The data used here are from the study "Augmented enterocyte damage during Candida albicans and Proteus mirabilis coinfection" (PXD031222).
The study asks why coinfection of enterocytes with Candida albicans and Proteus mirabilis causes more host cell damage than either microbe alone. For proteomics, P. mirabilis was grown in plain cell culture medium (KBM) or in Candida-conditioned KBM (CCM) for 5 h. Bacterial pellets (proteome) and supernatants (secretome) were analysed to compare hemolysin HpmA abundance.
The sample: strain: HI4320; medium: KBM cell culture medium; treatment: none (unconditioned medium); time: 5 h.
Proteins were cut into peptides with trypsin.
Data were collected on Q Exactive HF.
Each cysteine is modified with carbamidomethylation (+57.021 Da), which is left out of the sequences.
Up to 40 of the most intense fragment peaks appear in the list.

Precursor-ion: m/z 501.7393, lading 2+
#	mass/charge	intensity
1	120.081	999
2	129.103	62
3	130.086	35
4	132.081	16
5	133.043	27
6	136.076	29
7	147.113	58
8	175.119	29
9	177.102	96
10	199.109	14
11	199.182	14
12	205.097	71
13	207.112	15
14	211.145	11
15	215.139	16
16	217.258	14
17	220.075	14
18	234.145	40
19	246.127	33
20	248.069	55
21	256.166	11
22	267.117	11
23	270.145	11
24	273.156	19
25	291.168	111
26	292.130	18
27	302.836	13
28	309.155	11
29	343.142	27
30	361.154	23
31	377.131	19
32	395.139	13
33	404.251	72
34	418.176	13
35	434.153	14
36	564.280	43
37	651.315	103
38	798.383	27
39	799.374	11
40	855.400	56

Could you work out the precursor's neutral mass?
1001.464 Da; that is (m/z − 1.00728) times 2.

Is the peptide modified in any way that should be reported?
Nope.

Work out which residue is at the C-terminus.
That is lysine (K).

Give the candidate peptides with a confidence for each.
FGFSCIGSK, 0.99

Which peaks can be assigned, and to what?
y1 at 147.113; y2 at 234.145; y3 at 291.168; y4 at 404.251; y5 at 564.280; y6 at 651.315; y7 at 798.383; y8 at 855.400; b2 at 205.097; y1-H2O at 129.103; y1-NH3 at 130.086; y3-H2O at 273.156; a2 at 177.102; internal SC-CO at 220.075; internal SC at 248.069; internal GFS at 292.130; internal SCI-H2O at 343.142; internal SCI at 361.154; internal FSC-H2O at 377.131; internal FSC at 395.139; internal SCIG at 418.176; immonium F at 120.081; immonium C(cam) at 133.043

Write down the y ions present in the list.
y1, y2, y3, y4, y5, y6, y7 and y8.

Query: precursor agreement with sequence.
The error is 0.0 ppm relative to the theoretical m/z of 501.7393.